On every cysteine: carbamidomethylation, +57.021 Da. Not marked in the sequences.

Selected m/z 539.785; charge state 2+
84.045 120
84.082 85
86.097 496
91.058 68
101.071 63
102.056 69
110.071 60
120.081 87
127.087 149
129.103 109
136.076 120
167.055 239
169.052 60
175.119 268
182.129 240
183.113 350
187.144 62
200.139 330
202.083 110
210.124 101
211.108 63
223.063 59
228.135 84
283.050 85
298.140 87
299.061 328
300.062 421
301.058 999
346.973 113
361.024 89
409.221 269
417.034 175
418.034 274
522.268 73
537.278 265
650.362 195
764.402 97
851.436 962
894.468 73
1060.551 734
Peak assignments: 84.045 imm Q-NH3 | 86.097 imm L/I | 101.071 a1 | 120.081 imm F | 175.119 y1 | 200.139 a2 | 210.124 b2-H2O | 211.108 b2-NH3 | 228.135 b2 | 298.140 b3-NH3 | 409.221 y3 | 537.278 y4 | 650.362 y5 | 764.402 y6 | 851.436 y7
Candidates:
1) QVSNLQSFR - 99%
Chemical formula: C46H75N15O15
Theoretical neutral mass: 1077.5567 Da

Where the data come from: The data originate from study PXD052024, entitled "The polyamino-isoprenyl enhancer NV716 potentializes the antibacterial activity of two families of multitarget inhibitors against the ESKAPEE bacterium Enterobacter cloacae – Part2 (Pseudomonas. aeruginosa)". The material is from Pseudomonas aeruginosa BWHPSA046. Target proteins of the cyclophostin/cyclipostin analog inhibitor probe CyC32yne were captured from a total lysate of Pseudomonas aeruginosa PAO1 by click-chemistry activity-based protein profiling. Probe-treated lysate was compared with a DMSO control lysate by label-free proteomics. Proteolytic enzyme: trypsin. The experiment used Q Exactive Plus as its mass spectrometer. Fragment peaks have been charge-reduced to 1+ wherever their charge could be determined.